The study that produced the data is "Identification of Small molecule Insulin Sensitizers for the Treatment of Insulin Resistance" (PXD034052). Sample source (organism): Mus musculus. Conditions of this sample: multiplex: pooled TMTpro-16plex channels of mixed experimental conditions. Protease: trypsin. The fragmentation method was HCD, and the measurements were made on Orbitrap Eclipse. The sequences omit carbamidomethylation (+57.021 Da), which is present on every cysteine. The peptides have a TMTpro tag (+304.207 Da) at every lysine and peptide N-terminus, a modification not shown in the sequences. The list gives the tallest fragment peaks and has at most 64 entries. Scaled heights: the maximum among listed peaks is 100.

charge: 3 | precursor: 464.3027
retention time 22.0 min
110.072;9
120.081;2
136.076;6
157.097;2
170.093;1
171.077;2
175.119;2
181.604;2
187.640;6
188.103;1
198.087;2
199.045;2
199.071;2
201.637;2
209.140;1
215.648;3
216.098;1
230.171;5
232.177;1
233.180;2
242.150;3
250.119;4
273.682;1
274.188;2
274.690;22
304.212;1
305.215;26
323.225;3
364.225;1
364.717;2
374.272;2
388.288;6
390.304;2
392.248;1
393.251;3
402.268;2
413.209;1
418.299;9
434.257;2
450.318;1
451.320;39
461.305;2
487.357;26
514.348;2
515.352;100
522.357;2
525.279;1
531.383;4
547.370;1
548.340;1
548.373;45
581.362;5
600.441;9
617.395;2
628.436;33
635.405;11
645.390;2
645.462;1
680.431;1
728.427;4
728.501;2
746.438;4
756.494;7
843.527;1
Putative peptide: PLLQSPK
Confidence in the match: 80%
Measured neutral mass: 1389.886 Da
Fragment assignments:
QS-CO internal	188.10
QS-H2O internal	198.09
QS internal	216.10
LQ internal	242.15
y2++	274.69
whole tag	305.22
a1	374.27
b1	402.27
y1	451.32
a2	487.36
b2	515.35
y2	548.37
a3	600.44
y3-H2O	617.40
b3	628.44
y3	635.41
a4	728.50
y4-NH3	746.44
b4	756.49
b5	843.53